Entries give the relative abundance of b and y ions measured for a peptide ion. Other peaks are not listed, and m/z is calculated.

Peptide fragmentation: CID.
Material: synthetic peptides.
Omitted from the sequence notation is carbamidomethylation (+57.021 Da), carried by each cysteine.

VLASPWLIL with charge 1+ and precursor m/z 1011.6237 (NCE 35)
(880.529 100) (b8)
(767.445 41) (b7)
(641.402 16) (y5)
(654.361 7) (b6)
(728.434 7) (y6)
(799.471 3) (y7)
(468.282 2) (b5)
(912.555 2) (y8)
(371.229 1) (b4)

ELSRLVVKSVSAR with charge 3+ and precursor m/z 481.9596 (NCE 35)
(519.289 100) (y5)
(797.488 37) (b7)
(432.257 25) (y4)
(647.383 24) (y6)
(601.372 23) (y11²⁺)
(333.188 18) (y3)
(698.420 16) (b6)
(463.295 14) (b8²⁺)
(324.195 12) (y6²⁺)
(506.811 12) (b9²⁺)
(373.730 9) (y7²⁺)
(746.452 9) (y7)
(175.119 8) (y1)
(423.264 4) (y8²⁺)
(556.345 4) (b10²⁺)
(599.351 4) (b5)
(925.583 4) (b8)
(300.179 3) (b5²⁺)
(399.248 3) (b7²⁺)
(599.861 3) (b11²⁺)
(635.380 3) (b12²⁺)
(657.914 3) (y12²⁺)
(246.156 2) (y2)
(260.148 2) (y5²⁺)
(349.713 2) (b6²⁺)
(557.856 2) (y10²⁺)
(243.134 1) (b2)
(486.267 1) (b4)

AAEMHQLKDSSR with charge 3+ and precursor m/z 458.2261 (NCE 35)
(615.798 100) (y10²⁺)
(551.277 46) (y9²⁺)
(485.757 29) (y8²⁺)
(651.317 17) (y11²⁺)
(464.210 8) (y4)
(349.183 6) (y3)
(143.081 4) (b2)
(272.124 3) (b3)
(592.305 3) (y5)
(781.366 3) (b7)
(296.656 2) (y5²⁺)
(353.198 2) (y6²⁺)
(417.227 2) (y7²⁺)
(512.748 2) (b9²⁺)
(540.224 2) (b5)
(705.389 2) (y6)
(833.448 2) (y7)
(599.780 1) (b11²⁺)
(668.282 1) (b6)

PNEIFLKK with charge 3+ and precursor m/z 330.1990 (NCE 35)
(324.726 100) (y5²⁺)
(446.269 96) (y7²⁺)
(388.292 65) (y3)
(454.230 55) (b4)
(535.360 35) (y4)
(389.247 31) (y6²⁺)
(268.184 29) (y4²⁺)
(341.146 29) (b3)
(275.208 17) (y2)
(212.103 15) (b2)
(147.113 13) (y1)
(601.298 10) (b5)
(194.650 9) (y3²⁺)
(648.444 8) (y5)
(421.742 3) (b7²⁺)

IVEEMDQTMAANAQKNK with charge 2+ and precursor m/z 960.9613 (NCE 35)
(854.885 100) (y15²⁺)
(844.464 91) (y8)
(1204.610 90) (y11)
(773.426 66) (y7)
(1076.552 64) (y10)
(975.504 62) (y9)
(845.371 61) (b7)
(790.364 55) (y14²⁺)
(702.389 51) (y6)
(1319.637 50) (y12)
(717.312 44) (b6)
(1077.459 40) (b9)
(725.842 29) (y13²⁺)
(904.419 25) (y16²⁺)
(588.346 24) (y5)
(1450.678 21) (y13)
(946.419 17) (b8)
(1404.613 15) (b13)
(471.245 14) (b4)
(517.309 14) (y4)
(602.285 14) (b5)
(1148.496 14) (b10)
(1219.533 13) (b11)
(389.251 12) (y3)
(660.322 10) (y12²⁺)
(1708.763 8) (y15)
(830.887 7) (b15²⁺)
(1532.672 7) (b14)
(1579.720 7) (y14)
(887.909 6) (b16²⁺)
(342.202 5) (b3)
(1333.576 5) (b12)
(1774.810 5) (b16)
(488.256 4) (y9²⁺)
(1660.767 3) (b15)
(538.779 1) (y10²⁺)